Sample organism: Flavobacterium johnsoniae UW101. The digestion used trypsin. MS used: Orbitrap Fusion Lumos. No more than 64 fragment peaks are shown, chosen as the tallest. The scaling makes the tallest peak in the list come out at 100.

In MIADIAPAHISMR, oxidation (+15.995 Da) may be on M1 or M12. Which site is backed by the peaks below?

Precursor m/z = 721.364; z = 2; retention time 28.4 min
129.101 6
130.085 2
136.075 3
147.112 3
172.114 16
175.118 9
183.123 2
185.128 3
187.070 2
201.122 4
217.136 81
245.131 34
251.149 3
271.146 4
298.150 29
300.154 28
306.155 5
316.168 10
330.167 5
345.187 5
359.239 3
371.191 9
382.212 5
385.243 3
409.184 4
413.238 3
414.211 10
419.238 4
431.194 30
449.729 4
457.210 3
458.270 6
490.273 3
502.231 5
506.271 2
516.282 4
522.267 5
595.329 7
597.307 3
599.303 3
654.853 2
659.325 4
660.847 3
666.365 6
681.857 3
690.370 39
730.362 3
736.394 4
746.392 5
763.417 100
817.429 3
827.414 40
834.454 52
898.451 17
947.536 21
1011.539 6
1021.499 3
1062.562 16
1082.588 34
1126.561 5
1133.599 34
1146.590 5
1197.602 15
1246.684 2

M12 is the modified position, so the peptide reads MIADIAPAHISM(+15.99)R. There is a fit between b2 at 245.131, b4 at 431.194 and y7 at 827.414 and M12, and none between b2 at 245.131, b4 at 431.194 and y7 at 827.414 and M1.

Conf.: high, 99%
Fragment ions: 175.118 y1, 409.184 y3, 522.267 y4, 659.325 y5, 730.362 y6, 827.414 y7, 414.211 y7^2, 898.451 y8, 449.729 y8^2, 1011.539 y9, 506.271 y9^2, 1126.561 y10, 1197.602 y11, 599.303 y11^2, 245.131 b2, 316.168 b3, 431.194 b4, 345.187 y3-CH4SO, 458.270 y4-CH4SO, 595.329 y5-CH4SO, 666.365 y6-CH4SO, 763.417 y7-CH4SO, 382.212 y7-CH4SO^2, 834.454 y8-CH4SO, 947.536 y9-CH4SO, 1062.562 y10-CH4SO, 1133.599 y11-CH4SO, 1246.684 y12-CH4SO, 597.307 b6-H2O, 217.136 a2, 300.154 int(IAD), 306.155 int(PAH), 371.191 int(ADIA), 413.238 int(IADI), 419.238 int(PAHI)